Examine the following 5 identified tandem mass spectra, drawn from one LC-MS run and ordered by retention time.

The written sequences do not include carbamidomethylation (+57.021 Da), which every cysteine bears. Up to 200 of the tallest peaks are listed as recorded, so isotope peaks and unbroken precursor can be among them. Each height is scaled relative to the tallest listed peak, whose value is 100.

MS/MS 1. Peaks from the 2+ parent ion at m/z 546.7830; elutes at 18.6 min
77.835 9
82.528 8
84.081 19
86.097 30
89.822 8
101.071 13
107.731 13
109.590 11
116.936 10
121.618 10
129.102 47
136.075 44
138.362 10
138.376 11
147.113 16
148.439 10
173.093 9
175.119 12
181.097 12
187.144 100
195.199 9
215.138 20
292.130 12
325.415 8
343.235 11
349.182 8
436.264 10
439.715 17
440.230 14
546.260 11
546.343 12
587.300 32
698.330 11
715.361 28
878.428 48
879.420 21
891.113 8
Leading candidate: TLYQFHQR
Estimated confidence: near certain
Chemical formula: C50H73N15O13 | Theoretical neutral mass: 1091.5512 Da | Explained intensity: 56%
Peak assignments: 175.119 [y_1]; 440.230 [y_3]; 587.300 [y_4]; 715.361 [y_5]; 878.428 [y_6]; 439.715 [y_6 2+]; 215.138 [b_2]; 698.330 [y_5-NH3]; 187.144 [a_2]; 292.130 [internal YQ]; 86.097 [L/I immonium]; 101.071 [Q immonium]; 136.075 [Y immonium]

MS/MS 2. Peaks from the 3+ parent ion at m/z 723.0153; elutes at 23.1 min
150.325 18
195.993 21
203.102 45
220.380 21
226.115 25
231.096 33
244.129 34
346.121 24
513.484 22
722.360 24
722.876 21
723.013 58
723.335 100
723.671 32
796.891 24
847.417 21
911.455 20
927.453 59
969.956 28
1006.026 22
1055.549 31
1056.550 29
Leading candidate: TEDKTEAEAHKFGTQFAEK
Estimated confidence: very likely
Chemical formula: C94H143N25O34 | Theoretical neutral mass: 2166.0229 Da | Explained intensity: 53%
Peak assignments: 927.453 [y_8]; 1055.549 [y_9]; 796.891 [y_14 2+]; 847.417 [y_15 2+]; 911.455 [y_16 2+]; 231.096 [b_2]; 346.121 [b_3]; 203.102 [a_2]; 723.013 [precursor 3+]; 244.129 [internal DK]; 1056.550 [y_9 iso1]

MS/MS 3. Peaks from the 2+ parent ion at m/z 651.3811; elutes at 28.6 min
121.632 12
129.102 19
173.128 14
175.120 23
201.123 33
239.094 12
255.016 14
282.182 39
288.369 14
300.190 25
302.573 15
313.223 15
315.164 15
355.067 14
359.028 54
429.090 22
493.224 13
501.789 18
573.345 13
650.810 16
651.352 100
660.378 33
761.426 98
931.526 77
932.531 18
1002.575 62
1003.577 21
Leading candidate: ISVAGITSGNVKR
Estimated confidence: near certain
Chemical formula: C55H100N18O18 | Theoretical neutral mass: 1300.7463 Da | Explained intensity: 60%
Peak assignments: 175.120 [y_1]; 573.345 [y_5]; 660.378 [y_6]; 761.426 [y_7]; 931.526 [y_9]; 1002.575 [y_10]; 501.789 [y_10 2+]; 201.123 [b_2]; 300.190 [b_3]; 282.182 [b_3-H2O]; 173.128 [a_2]; 315.164 [internal SVAG]; 932.531 [y_9 iso1]; 1003.577 [y_10 iso1]

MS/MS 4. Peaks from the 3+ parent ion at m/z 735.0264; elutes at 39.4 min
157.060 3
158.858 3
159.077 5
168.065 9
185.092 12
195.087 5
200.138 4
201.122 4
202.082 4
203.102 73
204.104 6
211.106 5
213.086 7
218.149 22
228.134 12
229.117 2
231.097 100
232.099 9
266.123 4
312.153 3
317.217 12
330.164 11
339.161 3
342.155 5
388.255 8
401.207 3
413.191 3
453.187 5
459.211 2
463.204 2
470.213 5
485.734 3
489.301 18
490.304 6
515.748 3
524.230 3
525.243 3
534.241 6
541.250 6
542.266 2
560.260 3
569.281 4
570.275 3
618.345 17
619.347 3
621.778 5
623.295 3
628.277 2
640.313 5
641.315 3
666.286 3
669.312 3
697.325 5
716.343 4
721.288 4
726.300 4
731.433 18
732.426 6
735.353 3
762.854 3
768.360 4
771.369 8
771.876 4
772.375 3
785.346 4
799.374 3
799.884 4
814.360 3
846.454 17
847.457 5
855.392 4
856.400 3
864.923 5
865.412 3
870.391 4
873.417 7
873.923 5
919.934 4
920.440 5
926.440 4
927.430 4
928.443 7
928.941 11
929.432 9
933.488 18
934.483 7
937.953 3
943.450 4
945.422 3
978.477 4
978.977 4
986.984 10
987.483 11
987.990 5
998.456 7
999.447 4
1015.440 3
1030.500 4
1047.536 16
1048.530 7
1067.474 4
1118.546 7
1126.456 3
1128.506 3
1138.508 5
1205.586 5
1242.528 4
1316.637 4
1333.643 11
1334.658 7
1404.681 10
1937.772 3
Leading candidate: TEVQFGHAGASANSDLETAVAK
Estimated confidence: near certain
Chemical formula: C93H147N27O35 | Theoretical neutral mass: 2202.0553 Da | Explained intensity: 75%
Peak assignments: 218.149 [y_2]; 317.217 [y_3]; 388.255 [y_4]; 489.301 [y_5]; 618.345 [y_6]; 731.433 [y_7]; 846.454 [y_8]; 933.488 [y_9]; 1047.536 [y_10]; 1118.546 [y_11]; 1205.586 [y_12]; 1333.643 [y_14]; 1404.681 [y_15]; 771.369 [y_16 2+]; 799.884 [y_17 2+]; 873.417 [y_18 2+]; 986.984 [y_20 2+]; 231.097 [b_2]; 330.164 [b_3]; 799.374 [b_7]; 870.391 [b_8]; 927.430 [b_9]; 998.456 [b_10]; 200.138 [y_2-H2O]; 201.122 [y_2-NH3]; 1030.500 [y_10-NH3]; 515.748 [y_10-NH3 2+]; 1316.637 [y_14-NH3]; 762.854 [y_16-NH3 2+]; 864.923 [y_18-NH3 2+]; 928.443 [y_19-H2O 2+]; 928.941 [y_19-NH3 2+]; 978.477 [y_20-NH3 2+]; 213.086 [b_2-H2O]; 312.153 [b_3-H2O]; 1067.474 [b_11-H2O]; 534.241 [b_11-H2O 2+]; 1138.508 [b_12-H2O]; 203.102 [a_2]; 159.077 [internal AS]; 195.087 [internal GH]; 202.082 [internal NS]; 211.106 [internal EV-H2O]; 228.134 [internal VQ]; 229.117 [internal EV]; 266.123 [internal GHA]; 342.155 [internal FGH]; 413.191 [internal FGHA]; 470.213 [internal QFGH]; 204.104 [a_2 iso1]; 232.099 [b_2 iso1]; 490.304 [y_5 iso1]; 619.347 [y_6 iso1]; 771.876 [y_16 2+ iso1]; 772.375 [y_16 2+ iso2]; 847.457 [y_8 iso1]; 873.923 [y_18 2+ iso1]; 978.977 [y_20-NH3 2+ iso1]; 987.483 [y_20 2+ iso1]; 987.990 [y_20 2+ iso2]; 1334.658 [y_14 iso1]

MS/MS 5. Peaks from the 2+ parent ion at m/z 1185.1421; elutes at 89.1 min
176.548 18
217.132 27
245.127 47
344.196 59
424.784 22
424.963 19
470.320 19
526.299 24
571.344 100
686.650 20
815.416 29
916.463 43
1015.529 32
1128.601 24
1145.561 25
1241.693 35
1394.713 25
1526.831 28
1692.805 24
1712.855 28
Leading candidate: SIPFVLDADGLLLVTEDPDLVK
Estimated confidence: very likely
Chemical formula: C109H177N23O35 | Theoretical neutral mass: 2368.2777 Da | Explained intensity: 69%
Peak assignments: 571.344 [y_5]; 815.416 [y_7]; 916.463 [y_8]; 1526.831 [y_14]; 1015.529 [b_10]; 1128.601 [b_11]; 1241.693 [b_12]; 526.299 [b_5-H2O]; 217.132 [internal PF-CO]; 245.127 [internal PF]; 344.196 [internal PFV]

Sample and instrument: Sample species: Aspergillus brasiliensis CBS 101740. Proteins briefly migrated in SDS-PAGE, excised as a single band, cysteines alkylated, trypsin digested; label-free LC-MS/MS on a Q Exactive HF. Digested with trypsin. Data were collected on Q Exactive HF.